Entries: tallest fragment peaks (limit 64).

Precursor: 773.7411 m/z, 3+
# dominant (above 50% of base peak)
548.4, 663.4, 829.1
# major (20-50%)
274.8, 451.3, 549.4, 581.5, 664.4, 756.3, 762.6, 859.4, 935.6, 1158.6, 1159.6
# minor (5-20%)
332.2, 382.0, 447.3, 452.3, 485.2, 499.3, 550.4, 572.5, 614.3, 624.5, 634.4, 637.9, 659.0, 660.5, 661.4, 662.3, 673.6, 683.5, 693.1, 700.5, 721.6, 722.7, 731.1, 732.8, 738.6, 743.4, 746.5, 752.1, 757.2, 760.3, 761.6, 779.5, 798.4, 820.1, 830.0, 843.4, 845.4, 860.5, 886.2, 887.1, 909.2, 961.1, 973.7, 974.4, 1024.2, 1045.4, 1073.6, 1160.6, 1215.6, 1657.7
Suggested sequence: (+42.01)-MVTEQEVDAIGQTLVDPK(+304.21) [secure]
PTMs: acetylation on the N-terminus and a TMTpro tag on K18; Error: +0.6 ppm; Backbone bonds with an ion: 15 of 17; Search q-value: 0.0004; From protein: Deoxyhypusine hydroxylase (DOHH, Q9BU89); Organism: Homo sapiens; Order taken from the database: Q12-L14
Ions assigned: 274.8 = y2^2+; 332.2 = y3^2+; 382.0 = y4^2+; 451.3 = y1; 452.3 = y1 isotope; 485.2 = b4-H2O; 548.4 = y2; 549.4 = y2 isotope; 581.5 = y8^2+; 614.3 = b5-NH3; 637.9 = y9^2+; 663.4 = y3; 664.4 = y3 isotope; 673.6 = y10^2+; 731.1 = y11^2+; 760.3 = b6; 762.6 = y4; 779.5 = b14^2+; 820.1 = b15-H2O^2+; 829.1 = b15^2+; 845.4 = y13^2+; 859.4 = b7; 860.5 = b7 isotope; 909.2 = y14^2+; 973.7 = y15^2+; 974.4 = b8; 1024.2 = y16^2+; 1045.4 = b9; 1073.6 = y17^2+; 1158.6 = b10; 1159.6 = b10 isotope; 1215.6 = b11

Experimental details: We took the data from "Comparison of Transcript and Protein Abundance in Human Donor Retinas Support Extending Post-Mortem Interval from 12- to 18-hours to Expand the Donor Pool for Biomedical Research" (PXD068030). Biological source: Homo sapiens. Recorded for this sample: material: retina (macular punch inferior to fovea); mixed in multiplex: post-mortem interval 12 h and 18 h, 7 donors; fraction: high pH fraction 20% acetonitrile. Enzymatic digestion was performed using trypsin. Spectra from Orbitrap Eclipse, fragmentation method CID. Fragment m/z values are accurate only to about 0.5.